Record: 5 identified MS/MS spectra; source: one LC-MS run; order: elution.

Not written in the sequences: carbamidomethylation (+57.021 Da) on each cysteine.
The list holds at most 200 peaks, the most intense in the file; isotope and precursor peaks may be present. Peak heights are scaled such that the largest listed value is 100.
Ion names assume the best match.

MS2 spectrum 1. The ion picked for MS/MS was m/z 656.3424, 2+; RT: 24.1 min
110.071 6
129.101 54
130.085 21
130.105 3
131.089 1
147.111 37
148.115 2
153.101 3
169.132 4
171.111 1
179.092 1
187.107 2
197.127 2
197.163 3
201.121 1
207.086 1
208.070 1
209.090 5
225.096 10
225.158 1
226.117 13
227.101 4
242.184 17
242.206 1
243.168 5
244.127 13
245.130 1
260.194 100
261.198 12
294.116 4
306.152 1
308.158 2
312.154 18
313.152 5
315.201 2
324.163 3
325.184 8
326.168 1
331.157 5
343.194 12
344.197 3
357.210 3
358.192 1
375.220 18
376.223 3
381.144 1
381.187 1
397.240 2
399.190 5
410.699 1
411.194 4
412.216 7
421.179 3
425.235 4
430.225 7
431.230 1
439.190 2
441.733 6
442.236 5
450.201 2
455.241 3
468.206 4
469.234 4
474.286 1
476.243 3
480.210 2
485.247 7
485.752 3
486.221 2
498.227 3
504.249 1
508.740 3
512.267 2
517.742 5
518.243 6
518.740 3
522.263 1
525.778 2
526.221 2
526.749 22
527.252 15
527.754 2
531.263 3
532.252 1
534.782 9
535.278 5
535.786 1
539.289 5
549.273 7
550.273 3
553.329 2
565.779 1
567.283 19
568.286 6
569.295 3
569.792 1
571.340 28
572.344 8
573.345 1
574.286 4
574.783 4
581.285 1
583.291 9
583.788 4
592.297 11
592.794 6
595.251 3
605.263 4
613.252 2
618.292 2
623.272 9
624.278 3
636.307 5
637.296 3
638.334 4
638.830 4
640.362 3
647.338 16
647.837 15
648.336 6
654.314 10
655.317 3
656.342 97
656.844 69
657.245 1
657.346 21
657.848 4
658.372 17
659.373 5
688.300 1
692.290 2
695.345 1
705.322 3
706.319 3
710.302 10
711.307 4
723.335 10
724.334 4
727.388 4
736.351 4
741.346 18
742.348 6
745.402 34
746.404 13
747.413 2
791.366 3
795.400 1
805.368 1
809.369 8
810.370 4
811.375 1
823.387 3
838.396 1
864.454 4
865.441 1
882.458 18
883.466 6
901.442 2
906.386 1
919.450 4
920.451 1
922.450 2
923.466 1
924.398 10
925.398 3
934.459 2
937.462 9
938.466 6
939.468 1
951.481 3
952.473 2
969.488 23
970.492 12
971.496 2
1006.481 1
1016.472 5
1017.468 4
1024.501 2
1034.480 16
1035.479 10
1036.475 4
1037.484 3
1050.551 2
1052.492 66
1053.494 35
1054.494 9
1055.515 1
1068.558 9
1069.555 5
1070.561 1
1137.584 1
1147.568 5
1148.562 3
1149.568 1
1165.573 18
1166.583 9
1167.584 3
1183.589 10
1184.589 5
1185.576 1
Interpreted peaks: 147.111: y1, 260.194: y2, 375.220: y3, 474.286: y4, 571.340: y5, 658.372: y6, 745.402: y7, 882.458: y8, 441.733: y8^2+, 969.488: y9, 485.247: y9^2+, 1068.558: y10, 534.782: y10^2+, 1183.589: y11, 592.297: y11^2+, 244.127: b2, 343.194: b3, 430.225: b4, 567.283: b5, 654.314: b6, 741.346: b7, 838.396: b8, 937.462: b9, 469.234: b9^2+, 1052.492: b10, 526.749: b10^2+, 1165.573: b11, 583.291: b11^2+, 129.101: y1-18, 130.085: y1-17, 242.184: y2-18, 243.168: y2-17, 357.210: y3-18, 358.192: y3-17, 553.329: y5-18, 640.362: y6-18, 727.388: y7-18, 864.454: y8-18, 865.441: y8-17, 951.481: y9-18, 952.473: y9-17, 476.243: y9-18^2+, 1050.551: y10-18, 525.778: y10-18^2+, 226.117: b2-18, 227.101: b2-17, 325.184: b3-18, 326.168: b3-17, 412.216: b4-18, 549.273: b5-18, 636.307: b6-18, 723.335: b7-18, 410.699: b8-18^2+, 411.194: b8-17^2+, 919.450: b9-18, 1034.480: b10-18, 517.742: b10-18^2+, 1147.568: b11-18, 574.286: b11-18^2+, 574.783: b11-17^2+, 315.201: a3, 539.289: a5, 1024.501: a10, 1137.584: a11, 647.338: precursor-18^2+, 656.342: precursor^2+, 169.132: PV-28 internal, 187.107: VS internal, 197.127: PV internal, 207.086: SH-18 internal, 225.096: SH internal, 306.152: VSH-18 internal, 312.154: PVD internal, 324.163: VSH internal, 425.235: PVDL internal, 439.190: DVSH internal, 110.071: immonium H, 130.105: y1-18 iso1, 131.089: y1-17 iso1, 148.115: y1 iso1, 245.130: b2 iso1, 261.198: y2 iso1, 344.197: b3 iso1, 376.223: y3 iso1, 431.230: b4 iso1, 442.236: y8^2+ iso1, 485.752: y9^2+ iso1, 518.243: b10-18^2+ iso1, 518.740: b10-18^2+ iso2, 527.252: b10^2+ iso1, 527.754: b10^2+ iso2, 550.273: b5-18 iso1, 568.286: b5 iso1, 572.344: y5 iso1, 573.345: y5 iso2, 583.788: b11^2+ iso1, 592.794: y11^2+ iso1, 647.837: precursor-18^2+ iso1, 648.336: precursor-18^2+ iso2, 655.317: b6 iso1, 656.844: precursor^2+ iso1, 657.346: precursor^2+ iso2, 657.848: precursor^2+ iso3, 659.373: y6 iso1, 724.334: b7-18 iso1, 742.348: b7 iso1, 746.404: y7 iso1, 747.413: y7 iso2, 883.466: y8 iso1, 920.451: b9-18 iso1, 938.466: b9 iso1, 939.468: b9 iso2, 970.492: y9 iso1, 971.496: y9 iso2, 1035.479: b10-18 iso1, 1036.475: b10-18 iso2, 1037.484: b10-18 iso3, 1053.494: b10 iso1, 1054.494: b10 iso2, 1069.555: y10 iso1, 1070.561: y10 iso2, 1148.562: b11-18 iso1, 1149.568: b11-18 iso2, 1166.583: b11 iso1, 1167.584: b11 iso2, 1184.589: y11 iso1
Candidate sequences:
#1 KDVSHSSPVDLK: very high
Modified residues: none

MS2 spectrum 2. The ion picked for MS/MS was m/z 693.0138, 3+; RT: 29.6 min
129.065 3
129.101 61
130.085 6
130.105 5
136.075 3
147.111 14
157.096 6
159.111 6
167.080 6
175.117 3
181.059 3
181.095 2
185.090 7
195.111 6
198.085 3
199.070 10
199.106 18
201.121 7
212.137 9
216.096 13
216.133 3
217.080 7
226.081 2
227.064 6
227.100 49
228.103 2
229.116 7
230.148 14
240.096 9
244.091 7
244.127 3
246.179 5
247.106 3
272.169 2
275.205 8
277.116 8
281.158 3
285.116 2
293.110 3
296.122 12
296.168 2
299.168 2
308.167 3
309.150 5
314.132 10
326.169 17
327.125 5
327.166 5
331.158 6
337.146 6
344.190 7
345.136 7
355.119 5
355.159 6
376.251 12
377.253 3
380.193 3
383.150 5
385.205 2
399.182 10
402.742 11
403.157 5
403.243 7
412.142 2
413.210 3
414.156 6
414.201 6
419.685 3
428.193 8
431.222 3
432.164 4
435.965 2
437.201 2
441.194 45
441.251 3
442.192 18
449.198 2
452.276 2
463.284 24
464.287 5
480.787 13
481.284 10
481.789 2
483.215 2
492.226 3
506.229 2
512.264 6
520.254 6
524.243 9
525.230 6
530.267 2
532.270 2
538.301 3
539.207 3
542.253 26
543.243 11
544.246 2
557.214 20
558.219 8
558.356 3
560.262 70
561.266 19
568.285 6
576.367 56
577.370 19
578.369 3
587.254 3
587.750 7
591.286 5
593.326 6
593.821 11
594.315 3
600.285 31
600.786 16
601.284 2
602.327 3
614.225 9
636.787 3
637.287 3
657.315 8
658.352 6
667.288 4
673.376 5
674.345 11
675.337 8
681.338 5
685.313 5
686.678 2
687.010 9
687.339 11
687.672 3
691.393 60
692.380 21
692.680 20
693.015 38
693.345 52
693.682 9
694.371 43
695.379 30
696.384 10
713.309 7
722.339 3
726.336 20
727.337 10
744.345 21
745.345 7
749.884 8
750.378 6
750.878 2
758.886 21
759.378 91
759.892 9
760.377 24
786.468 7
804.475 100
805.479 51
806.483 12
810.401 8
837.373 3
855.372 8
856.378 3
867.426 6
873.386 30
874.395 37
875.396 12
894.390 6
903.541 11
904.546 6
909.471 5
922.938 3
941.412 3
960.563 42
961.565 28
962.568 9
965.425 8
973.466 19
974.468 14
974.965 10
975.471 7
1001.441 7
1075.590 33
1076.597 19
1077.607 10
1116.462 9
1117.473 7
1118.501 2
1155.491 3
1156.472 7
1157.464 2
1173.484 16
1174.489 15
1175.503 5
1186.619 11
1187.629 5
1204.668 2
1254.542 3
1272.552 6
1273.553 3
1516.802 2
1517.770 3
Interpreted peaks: 147.111: y1, 275.205: y2, 376.251: y3, 463.284: y4, 576.367: y5, 691.393: y6, 804.475: y7, 402.742: y7^2+, 903.541: y8, 452.276: y8^2+, 960.563: y9, 480.787: y9^2+, 1075.590: y10, 538.301: y10^2+, 602.327: y11^2+, 758.886: y14^2+, 216.133: b2, 344.190: b3, 431.222: b4, 560.262: b5, 657.315: b6, 744.345: b7, 873.386: b8, 437.201: b8^2+, 1001.441: b9, 1116.462: b10, 1173.484: b11, 587.254: b11^2+, 1272.552: b12, 636.787: b12^2+, 129.101: y1-18, 130.085: y1-17, 558.356: y5-18, 673.376: y6-18, 786.468: y7-18, 1186.619: y11-17, 593.326: y11-18^2+, 593.821: y11-17^2+, 749.884: y14-18^2+, 199.106: b2-17, 327.166: b3-17, 413.210: b4-18, 542.253: b5-18, 726.336: b7-18, 855.372: b8-18, 428.193: b8-18^2+, 492.226: b9-18^2+, 1155.491: b11-18, 1156.472: b11-17, 1254.542: b12-18, 532.270: a5, 686.678: precursor-18^3+, 687.010: precursor-17^3+, 692.680: precursor^3+, 157.096: GV internal, 167.080: PS-18 internal, 185.090: PS internal, 198.085: SQ-18 internal, 199.070: SE-18 internal, 201.121: LS internal, 212.137: TK-18 internal, 216.096: SQ internal, 217.080: SE internal, 227.100: EP internal, 229.116: LD internal, 230.148: TK internal, 244.091: QD internal, 296.122: SEP-18 internal, 314.132: SEP internal, 327.125: QSE-18 internal, 345.136: QSE internal, 385.205: DGVL internal, 442.192: QSEP internal, 557.214: PSEQD internal, 130.105: y1-18 iso1, 228.103: EP internal iso1, 377.253: y3 iso1, 403.243: y7^2+ iso1, 464.287: y4 iso1, 481.284: y9^2+ iso1, 481.789: y9^2+ iso2, 558.219: PSEQD internal iso1, 561.266: b5 iso1, 577.370: y5 iso1, 578.369: y5 iso2, 587.750: b11^2+ iso1, 637.287: b12^2+ iso1, 687.339: precursor-17^3+ iso1, 687.672: precursor-17^3+ iso2, 693.015: precursor^3+ iso1, 693.345: precursor^3+ iso2, 693.682: precursor^3+ iso3, 727.337: b7-18 iso1, 745.345: b7 iso1, 750.378: y14-18^2+ iso1, 750.878: y14-18^2+ iso2, 805.479: y7 iso1, 806.483: y7 iso2, 856.378: b8-18 iso1, 874.395: b8 iso1, 875.396: b8 iso2, 904.546: y8 iso1, 961.565: y9 iso1, 962.568: y9 iso2, 1076.597: y10 iso1, 1077.607: y10 iso2, 1117.473: b10 iso1, 1174.489: b11 iso1, 1187.629: y11-17 iso1, 1273.553: b12 iso1
Candidate sequences:
#1 KSQSEPSEQDGVLDLSTKK selected as M+1: high
Modified residues: none

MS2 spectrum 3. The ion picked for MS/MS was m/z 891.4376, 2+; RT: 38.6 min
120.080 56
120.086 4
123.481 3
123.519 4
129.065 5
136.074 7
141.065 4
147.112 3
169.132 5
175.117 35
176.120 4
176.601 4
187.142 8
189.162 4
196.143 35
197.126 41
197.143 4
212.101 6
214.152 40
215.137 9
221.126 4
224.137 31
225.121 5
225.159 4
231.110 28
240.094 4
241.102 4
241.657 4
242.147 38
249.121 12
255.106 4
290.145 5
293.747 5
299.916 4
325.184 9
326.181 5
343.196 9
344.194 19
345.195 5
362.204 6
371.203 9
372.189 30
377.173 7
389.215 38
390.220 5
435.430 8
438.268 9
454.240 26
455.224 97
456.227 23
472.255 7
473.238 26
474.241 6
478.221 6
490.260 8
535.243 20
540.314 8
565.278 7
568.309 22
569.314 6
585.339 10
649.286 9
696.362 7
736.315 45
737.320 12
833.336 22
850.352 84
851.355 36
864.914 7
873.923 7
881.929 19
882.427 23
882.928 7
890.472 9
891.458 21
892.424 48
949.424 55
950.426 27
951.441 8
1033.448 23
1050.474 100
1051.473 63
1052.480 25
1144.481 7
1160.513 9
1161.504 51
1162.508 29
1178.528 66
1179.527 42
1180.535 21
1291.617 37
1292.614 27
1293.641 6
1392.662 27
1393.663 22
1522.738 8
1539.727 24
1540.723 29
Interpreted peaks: 175.117: y1, 290.145: y2, 377.173: y3, 478.221: y4, 535.243: y5, 649.286: y6, 736.315: y7, 850.352: y8, 949.424: y9, 1050.474: y10, 1178.528: y11, 1291.617: y12, 1392.662: y13, 1539.727: y14, 242.147: b2, 389.215: b3, 490.260: b4, 833.336: y8-17, 1033.448: y10-17, 1160.513: y11-18, 1161.504: y11-17, 224.137: b2-18, 225.121: b2-17, 371.203: b3-18, 372.189: b3-17, 472.255: b4-18, 473.238: b4-17, 585.339: b5-18, 214.152: a2, 881.929: precursor-18^2+, 882.427: precursor-17^2+, 187.142: TL-28 internal, 197.126: TL-18 internal, 215.137: TL internal, 221.126: FT-28 internal, 231.110: FT-18 internal, 249.121: FT internal, 325.184: TLQ-18 internal, 343.196: TLQ internal, 344.194: LFT-18 internal, 362.204: LFT internal, 120.080: immonium F, 176.120: y1 iso1, 345.195: LFT-18 internal iso1, 390.220: b3 iso1, 474.241: b4-17 iso1, 737.320: y7 iso1, 851.355: y8 iso1, 882.928: precursor-17^2+ iso1, 950.426: y9 iso1, 1051.473: y10 iso1, 1052.480: y10 iso2, 1162.508: y11-17 iso1, 1179.527: y11 iso1, 1180.535: y11 iso2, 1292.614: y12 iso1, 1393.663: y13 iso1, 1540.723: y14 iso1
Candidate sequences:
#1 QLFTLQTVNSNGTSDR selected as M+1: high
Modified residues: none

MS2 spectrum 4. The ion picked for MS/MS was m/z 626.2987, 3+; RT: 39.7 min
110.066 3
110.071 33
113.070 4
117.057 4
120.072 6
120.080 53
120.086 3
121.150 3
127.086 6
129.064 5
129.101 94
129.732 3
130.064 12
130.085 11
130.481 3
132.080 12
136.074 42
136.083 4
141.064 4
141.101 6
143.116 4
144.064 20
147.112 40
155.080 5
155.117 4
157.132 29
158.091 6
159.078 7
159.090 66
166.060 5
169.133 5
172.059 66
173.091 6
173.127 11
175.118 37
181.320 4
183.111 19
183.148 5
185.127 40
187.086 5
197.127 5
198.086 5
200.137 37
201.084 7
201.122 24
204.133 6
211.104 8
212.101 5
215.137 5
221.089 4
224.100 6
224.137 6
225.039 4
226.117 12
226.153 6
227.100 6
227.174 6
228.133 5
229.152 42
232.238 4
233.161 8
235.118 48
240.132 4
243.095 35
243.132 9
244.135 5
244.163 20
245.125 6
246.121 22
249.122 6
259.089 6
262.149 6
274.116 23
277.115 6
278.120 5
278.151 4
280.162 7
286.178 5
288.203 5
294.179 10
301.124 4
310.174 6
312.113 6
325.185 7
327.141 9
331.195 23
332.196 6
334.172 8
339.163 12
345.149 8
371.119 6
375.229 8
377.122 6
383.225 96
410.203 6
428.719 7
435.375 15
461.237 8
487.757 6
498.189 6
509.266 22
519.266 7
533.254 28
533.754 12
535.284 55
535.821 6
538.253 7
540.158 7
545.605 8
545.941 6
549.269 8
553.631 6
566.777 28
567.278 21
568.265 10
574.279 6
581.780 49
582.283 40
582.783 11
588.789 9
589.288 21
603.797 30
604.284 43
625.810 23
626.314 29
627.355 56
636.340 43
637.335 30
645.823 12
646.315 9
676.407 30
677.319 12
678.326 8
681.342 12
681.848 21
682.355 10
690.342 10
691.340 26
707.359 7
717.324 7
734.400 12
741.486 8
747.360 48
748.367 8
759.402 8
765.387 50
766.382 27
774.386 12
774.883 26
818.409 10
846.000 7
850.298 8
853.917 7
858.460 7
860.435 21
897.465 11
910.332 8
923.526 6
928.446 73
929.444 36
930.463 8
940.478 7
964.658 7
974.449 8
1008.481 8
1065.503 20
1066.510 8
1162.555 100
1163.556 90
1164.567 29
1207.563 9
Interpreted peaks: 175.118: y1, 262.149: y2, 375.229: y3, 636.340: y5, 765.387: y6, 928.446: y7, 1065.503: y8, 533.254: y8^2+, 1162.555: y9, 581.780: y9^2+, 645.823: y10^2+, 681.342: y11^2+, 774.386: y12^2+, 545.605: y13^3+, 172.059: b1, 243.095: b2, 158.091: y1-17, 245.125: y2-17, 312.113: b3-18, 498.189: b4-18, 144.064: a1, 110.071: immonium H, 120.080: immonium F, 136.074: immonium Y, 159.090: immonium W, 533.754: y8^2+ iso1, 545.941: y13^3+ iso1, 582.283: y9^2+ iso1, 582.783: y9^2+ iso2, 929.444: y7 iso1, 1066.510: y8 iso1, 1163.556: y9 iso1, 1164.567: y9 iso2
Candidate sequences:
#1 [Acetyl]-EASWAKPHYEFNLSR: very high
Modified residues: acetylation on the N-terminus

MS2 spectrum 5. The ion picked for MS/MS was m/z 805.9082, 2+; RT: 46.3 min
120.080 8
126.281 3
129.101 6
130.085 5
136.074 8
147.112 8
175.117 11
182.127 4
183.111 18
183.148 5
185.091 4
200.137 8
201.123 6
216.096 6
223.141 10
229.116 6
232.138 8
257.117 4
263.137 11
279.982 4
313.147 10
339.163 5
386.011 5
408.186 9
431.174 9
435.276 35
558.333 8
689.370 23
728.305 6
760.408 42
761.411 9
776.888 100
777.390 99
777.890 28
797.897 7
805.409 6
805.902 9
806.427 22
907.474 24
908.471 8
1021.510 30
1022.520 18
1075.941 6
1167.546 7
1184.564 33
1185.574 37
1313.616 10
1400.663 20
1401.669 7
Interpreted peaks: 175.117: y1, 232.138: y2, 558.333: y5, 689.370: y6, 760.408: y7, 907.474: y8, 1021.510: y9, 1167.546: y10-17, 183.148: a2, 805.409: precursor^2+, 313.147: PSQ internal, 120.080: immonium F, 136.074: immonium Y, 761.411: y7 iso1, 908.471: y8 iso1, 1022.520: y9 iso1
Candidate sequences:
#1 LPSQYNFAMNVLGR selected as M+1: high
#2 LPSQ[Deamidated]YNFAMNVLGR: very low
Modified residues: none

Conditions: Taxon: Homo sapiens. The proteins had been digested by trypsin. Peptides were fragmented with HCD.